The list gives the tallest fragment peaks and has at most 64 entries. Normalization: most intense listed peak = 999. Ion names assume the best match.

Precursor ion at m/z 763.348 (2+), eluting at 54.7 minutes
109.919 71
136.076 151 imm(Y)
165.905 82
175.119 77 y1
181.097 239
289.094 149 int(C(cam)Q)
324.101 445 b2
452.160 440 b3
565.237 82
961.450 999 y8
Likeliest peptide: YC(cam)QLPTGEC(cam)NKR
How sure: good, 90%
Elemental formula: C62H100N20O21S2
Theoretical neutral mass: 1524.6813 Da
Intensity explained: 83%
Bond coverage: 4 of 11
Measured neutral mass: 1524.681 Da
Order not shown by the fragments: Y1-C2, P5-K11

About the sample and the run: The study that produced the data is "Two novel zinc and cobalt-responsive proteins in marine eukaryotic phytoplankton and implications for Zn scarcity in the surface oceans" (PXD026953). The study asks how marine diatoms respond at the proteome level to scarce zinc and cobalt, and identifies two Zn/Co responsive proteins (ZCRP-A and ZCRP-B). In this dataset, Thalassiosira pseudonana cultures grown with added zinc (no cobalt) or with a range of added cobalt (no zinc) were analysed by label-free global proteomics. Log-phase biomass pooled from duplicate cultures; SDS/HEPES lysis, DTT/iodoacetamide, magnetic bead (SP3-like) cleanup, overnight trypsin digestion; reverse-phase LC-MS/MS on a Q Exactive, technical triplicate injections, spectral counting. The sample: organism: Thalassiosira pseudonana; strain: CCMP1335; material: whole cells; treatment: zinc added (no cobalt); time: log phase; medium: EDTA-buffered trace metal seawater medium. Proteolysis: trypsin. Data were collected on Q Exactive.